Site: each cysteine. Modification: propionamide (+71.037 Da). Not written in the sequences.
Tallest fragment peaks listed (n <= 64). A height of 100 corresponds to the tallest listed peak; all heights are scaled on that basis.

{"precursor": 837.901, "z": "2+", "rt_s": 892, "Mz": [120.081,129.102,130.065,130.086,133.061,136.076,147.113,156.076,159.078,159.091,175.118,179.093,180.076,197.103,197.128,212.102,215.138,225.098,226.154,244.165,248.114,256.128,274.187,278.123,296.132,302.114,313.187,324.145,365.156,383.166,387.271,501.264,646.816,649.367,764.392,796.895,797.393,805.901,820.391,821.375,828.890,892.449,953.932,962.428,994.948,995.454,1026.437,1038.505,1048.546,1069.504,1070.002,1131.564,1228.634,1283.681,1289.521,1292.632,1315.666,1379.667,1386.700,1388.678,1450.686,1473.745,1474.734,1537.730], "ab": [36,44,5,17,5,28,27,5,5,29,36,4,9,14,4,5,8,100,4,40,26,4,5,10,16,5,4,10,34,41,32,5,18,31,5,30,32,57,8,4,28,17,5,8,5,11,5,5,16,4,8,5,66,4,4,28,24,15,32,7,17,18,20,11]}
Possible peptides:
- HSASPM[Oxidation]GVQDFDIVR | 99%
Modifications: oxidation on M6; Molecular formula: C71H111N21O24S; Intensity explained: 61%; Organism: Homo sapiens; Precursor neutral mass: 1673.787 Da
Fragment ions: [(225.098, "b2"), (1228.634, "y11-64"), (805.901, "precursor-64^2"), (383.166, "b4"), (175.118, "y1"), (120.081, "imm. F"), (365.156, "b4-18"), (1386.700, "y13-64"), (387.271, "y3"), (649.367, "y5"), (828.890, "precursor-18^2"), (1292.632, "y11"), (1315.666, "y12-64"), (646.816, "y11^2"), (1450.686, "y13"), (892.449, "y7"), (296.132, "b3"), (1048.546, "y9"), (1379.667, "y12"), (197.103, "a2"), (1537.730, "y14"), (278.123, "b3-18"), (962.428, "b10-64"), (302.114, "int. PM[Oxidation]G"), (274.187, "y2"), (159.078, "int. SA"), (764.392, "y6"), (1026.437, "b10"), (256.128, "int. ASP")]

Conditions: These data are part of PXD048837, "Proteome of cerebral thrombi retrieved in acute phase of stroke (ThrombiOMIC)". Taxonomy: Homo sapiens. Recorded for this sample: material: cerebral thrombus; clinical group: acute ischemic stroke with large vessel occlusion; treatment: mechanical thrombectomy; extract: gel portion 130-40 kDa, in-gel tryptic digest. The proteins underwent trypsin digestion. Precursors were fragmented using HCD; instrument: Q Exactive.